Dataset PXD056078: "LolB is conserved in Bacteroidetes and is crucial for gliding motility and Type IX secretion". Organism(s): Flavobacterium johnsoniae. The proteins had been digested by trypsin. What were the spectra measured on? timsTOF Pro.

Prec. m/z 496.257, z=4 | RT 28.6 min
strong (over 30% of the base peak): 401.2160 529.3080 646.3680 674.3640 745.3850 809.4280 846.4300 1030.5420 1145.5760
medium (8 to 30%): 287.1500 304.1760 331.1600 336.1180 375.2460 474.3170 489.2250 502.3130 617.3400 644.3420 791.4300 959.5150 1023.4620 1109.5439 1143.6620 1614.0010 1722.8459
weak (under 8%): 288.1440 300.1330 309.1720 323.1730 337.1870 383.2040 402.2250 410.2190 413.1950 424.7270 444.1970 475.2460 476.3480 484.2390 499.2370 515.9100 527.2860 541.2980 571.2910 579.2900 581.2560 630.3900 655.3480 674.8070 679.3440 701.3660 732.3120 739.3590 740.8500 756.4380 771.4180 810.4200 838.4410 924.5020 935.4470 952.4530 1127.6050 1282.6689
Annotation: 287.1500: b2-NH3; 304.1760: b2; 309.1720: b5++; 336.1180: internal N[+0.9840]GY; 375.2460: a3; 383.2040: y3-H2O; 401.2160: y3; 474.3170: a4; 502.3130: b4; 529.3080: y4; 617.3400: b5; 644.3420: y5; 646.3680: a6; 674.3640: b6; 740.8500: y13++; 745.3850: y6; 846.4300: y7; 952.4530: b8; 959.5150: y8; 1030.5420: y9; 1145.5760: y10
First choice: FRVVN[+0.9840]GYDAITTDKPER
Chance of being right: 99%
Runners-up: none in contention
Elemental formula: C87H136N24O29
Matched intensity: 68%
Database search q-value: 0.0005
Species: Flavobacterium johnsoniae
Neutral mass: 1980.999 Da